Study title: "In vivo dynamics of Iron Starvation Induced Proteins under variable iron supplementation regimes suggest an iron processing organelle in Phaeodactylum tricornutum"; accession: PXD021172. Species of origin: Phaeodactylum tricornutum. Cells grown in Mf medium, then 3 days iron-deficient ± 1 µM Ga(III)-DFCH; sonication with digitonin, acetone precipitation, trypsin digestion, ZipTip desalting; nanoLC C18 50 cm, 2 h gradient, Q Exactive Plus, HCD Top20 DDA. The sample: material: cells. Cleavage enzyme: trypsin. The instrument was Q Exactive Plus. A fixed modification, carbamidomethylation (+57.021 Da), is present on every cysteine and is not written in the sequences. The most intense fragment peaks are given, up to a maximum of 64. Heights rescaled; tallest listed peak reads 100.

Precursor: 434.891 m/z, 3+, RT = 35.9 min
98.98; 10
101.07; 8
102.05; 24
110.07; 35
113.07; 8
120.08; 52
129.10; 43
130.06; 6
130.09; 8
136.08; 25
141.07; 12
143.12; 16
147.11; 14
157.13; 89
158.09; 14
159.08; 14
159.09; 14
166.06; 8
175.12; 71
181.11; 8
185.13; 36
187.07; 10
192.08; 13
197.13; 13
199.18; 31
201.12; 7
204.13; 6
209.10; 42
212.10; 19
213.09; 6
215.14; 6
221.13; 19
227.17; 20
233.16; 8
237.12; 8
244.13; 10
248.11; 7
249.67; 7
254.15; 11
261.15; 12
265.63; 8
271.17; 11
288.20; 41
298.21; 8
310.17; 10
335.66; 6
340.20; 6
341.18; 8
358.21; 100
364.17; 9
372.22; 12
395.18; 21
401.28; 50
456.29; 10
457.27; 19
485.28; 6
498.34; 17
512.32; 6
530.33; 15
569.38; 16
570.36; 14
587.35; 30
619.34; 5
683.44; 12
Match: AHWYGTGEILR
Estimated probability: 99%
Modified residues: none
Elemental formula: C60H87N17O16
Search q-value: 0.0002
From protein: SET domain-containing protein (PTTT1_LOCUS2480, A0A8J9RY90)
Protein positions: 308-318
Precursor neutral mass: 1301.651 Da
Order not fixed by the main ion series: A1-H2, Y4-T6
Interpreted peaks:
175.12 → y1
401.28 → y3
209.10 → b2
288.20 → y2
110.07 → imm. H
587.35 → y5
136.08 → imm. Y
102.05 → imm. E
395.18 → b3
530.33 → y4
158.09 → y1-17
159.09 → imm. W
271.17 → y2-17
181.11 → a2
512.32 → y4-18
Probable second peptide in the scan: AIILVPNK (2+), giving y1 147.11, b2 185.13, y2 261.15, b3 298.21, y3 358.21, y4 457.27, y5 570.36, y6 683.44